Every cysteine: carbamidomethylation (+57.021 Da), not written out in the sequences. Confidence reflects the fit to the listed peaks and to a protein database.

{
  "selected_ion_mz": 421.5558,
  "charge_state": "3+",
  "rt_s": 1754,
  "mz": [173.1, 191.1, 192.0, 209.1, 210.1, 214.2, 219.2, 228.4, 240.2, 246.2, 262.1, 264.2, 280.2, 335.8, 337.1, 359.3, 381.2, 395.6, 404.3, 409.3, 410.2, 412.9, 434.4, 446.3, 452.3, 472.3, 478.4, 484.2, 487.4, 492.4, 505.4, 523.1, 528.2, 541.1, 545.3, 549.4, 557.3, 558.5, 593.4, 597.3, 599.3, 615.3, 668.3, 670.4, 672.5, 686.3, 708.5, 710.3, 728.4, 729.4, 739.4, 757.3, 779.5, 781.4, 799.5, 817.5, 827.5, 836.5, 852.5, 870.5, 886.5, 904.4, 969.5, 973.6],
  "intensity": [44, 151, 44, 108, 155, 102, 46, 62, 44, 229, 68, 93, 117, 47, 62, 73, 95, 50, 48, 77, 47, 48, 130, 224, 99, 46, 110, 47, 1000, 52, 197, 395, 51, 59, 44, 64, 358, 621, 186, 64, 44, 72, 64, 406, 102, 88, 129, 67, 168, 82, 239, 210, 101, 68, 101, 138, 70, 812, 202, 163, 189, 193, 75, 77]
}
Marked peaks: 246.2 y2 | 359.3 y3 | 446.3 y4 | 593.4 y5 | 708.5 y6 | 779.5 y7 | 836.5 y8 | 973.6 y9 | 487.4 y9++ | 523.1 y10++ | 558.5 y11++ | 219.2 b2 | 214.2 b4++ | 484.2 b5 | 670.4 b7 | 335.8 b7++ | 817.5 b8 | 904.4 b9 | 478.4 y9-H2O++ | 886.5 b9-H2O | 191.1 a2 | 262.1 a3
Top candidate: FAAHGADFSIVK
How sure: 99%
Mods: none
Chemical formula: C59H87N15O16
Calculated mass: 1261.6455 Da
Error: +0.0 ppm
Share of listed intensity explained: 57%
Cleavages seen: 10 of 11
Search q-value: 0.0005
Precursor neutral mass: 1261.646 Da
Residues the ladder does not order: V11-K12

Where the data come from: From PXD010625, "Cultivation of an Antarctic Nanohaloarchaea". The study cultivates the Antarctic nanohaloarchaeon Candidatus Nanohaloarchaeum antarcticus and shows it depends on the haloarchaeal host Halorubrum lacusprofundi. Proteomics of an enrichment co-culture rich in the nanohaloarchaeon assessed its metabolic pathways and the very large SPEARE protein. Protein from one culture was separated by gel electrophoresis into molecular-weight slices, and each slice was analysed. Experimental condition: run type: fraction series; organism: Candidatus Nanohaloarchaeum antarcticus with Halorubrum lacusprofundi (enrichment co-culture); material: cells (whole cell protein extract); extract: SDS-PAGE gel slice, in-gel trypsin digest; fraction: gel slice 175-315 kDa. Protease used: trypsin. MS used: Orbitrap Fusion Lumos. Fragment masses are of low resolution, good to about 0.5 m/z.